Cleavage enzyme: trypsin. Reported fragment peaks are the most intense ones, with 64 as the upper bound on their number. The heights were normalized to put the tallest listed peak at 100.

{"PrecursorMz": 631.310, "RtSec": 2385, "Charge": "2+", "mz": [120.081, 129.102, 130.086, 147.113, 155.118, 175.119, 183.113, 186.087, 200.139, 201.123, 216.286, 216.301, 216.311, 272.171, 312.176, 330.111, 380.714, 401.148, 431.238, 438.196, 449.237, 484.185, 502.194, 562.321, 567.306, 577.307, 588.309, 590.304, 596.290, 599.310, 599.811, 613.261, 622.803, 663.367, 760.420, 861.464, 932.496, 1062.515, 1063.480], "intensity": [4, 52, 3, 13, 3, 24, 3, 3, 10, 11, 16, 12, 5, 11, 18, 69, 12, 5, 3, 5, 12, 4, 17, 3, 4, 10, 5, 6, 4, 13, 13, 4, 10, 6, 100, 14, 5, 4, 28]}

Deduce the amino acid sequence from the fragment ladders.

The precursor ion (m/z 631.310, charge 2+) has a neutral mass of 1260.605 Da.

y series, read from the C-terminus, beginning at water plus a proton (19.018):
y1 175.119: +156.101 = R
y2 312.176: +137.057 = H
y3 449.237: +137.061 = H
y4 562.321: +113.084 = L/I
y5 663.367: +101.046 = T
y6 760.420: +97.053 = P
y7 861.464: +101.044 = T
y8 932.496: +71.032 = A
Subtracting the last y ion from MH+: 329.12 = unidentified residues

b ions read from the N-terminal end; the starting point is a proton (1.007):
b(n) 330.111: +329.104 = unidentified residues
b(n) 401.148: +71.037 = A
b(n) 502.194: +101.046 = T

Combined: [329.104 Da]ATPTLHHR. These steps give only the mass of each gap. Leu and Ile weigh the same, so both are written L.

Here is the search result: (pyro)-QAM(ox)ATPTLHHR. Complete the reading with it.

(pyro)-QAM(ox) weighs 329.105, for the gap of 329.104.
Total: 1260.603 Da calculated, 1260.605 Da from the precursor.

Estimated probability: 99%
Ion assignments: y(1) = 175.12, y(2) = 312.18, b(3) = 330.11, y(6) 2+ = 380.71, b(4) = 401.15, y(7) 2+ = 431.24, b(5)-CH4SO = 438.20, y(3) = 449.24, b(5)-H2O = 484.19, b(5) = 502.19, y(4) = 562.32, prec-CH4SO 2+ = 599.31, prec-CH4SO 2+ M+1 = 599.81, y(5) = 663.37, y(6) = 760.42, y(7) = 861.46, y(8) = 932.50, y(9)-NH3 = 1062.52